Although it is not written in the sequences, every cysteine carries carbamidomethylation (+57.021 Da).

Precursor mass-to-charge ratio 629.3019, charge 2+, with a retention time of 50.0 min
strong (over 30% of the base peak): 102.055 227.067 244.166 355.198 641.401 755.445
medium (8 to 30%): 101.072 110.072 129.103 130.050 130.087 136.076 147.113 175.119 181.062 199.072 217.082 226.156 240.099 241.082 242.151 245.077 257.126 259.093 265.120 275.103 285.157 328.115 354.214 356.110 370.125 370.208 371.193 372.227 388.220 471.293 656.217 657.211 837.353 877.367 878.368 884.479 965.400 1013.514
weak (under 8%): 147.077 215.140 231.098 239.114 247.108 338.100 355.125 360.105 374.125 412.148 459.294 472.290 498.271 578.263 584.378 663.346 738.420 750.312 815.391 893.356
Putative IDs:
- EDEENGLVQPK 99%
Molecular formula: C52H84N14O22 | Mass error: +0.6 ppm | Matched intensity: 64%
Ion assignments: imm(Q) at 101.072, a1 at 102.055, y1-18 at 129.103, y1-17 at 130.087, y1 at 147.113, a2 at 217.082, y2-18 at 226.156, b2-18 at 227.067, internal EE-28 at 231.098, internal EE-18 at 241.082, y2 at 244.166, b2 at 245.077, internal EE at 259.093, internal NGL at 285.157, y3-18 at 354.214, y3-17 at 355.198, b3-18 at 356.110, y3 at 372.227, b3 at 374.125, y4 at 471.293, y5 at 584.378, y6 at 641.401, b6-18 at 656.217, b6-17 at 657.211, y7-17 at 738.420, y7 at 755.445, y8 at 884.479, y9 at 1013.514

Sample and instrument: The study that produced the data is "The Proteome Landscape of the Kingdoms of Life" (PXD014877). Sample conditions: organism: Gallus gallus; fraction: high-pH fraction 7. Enzymatic digestion was performed using trypsin. Instrument = Q Exactive; fragmentation = HCD.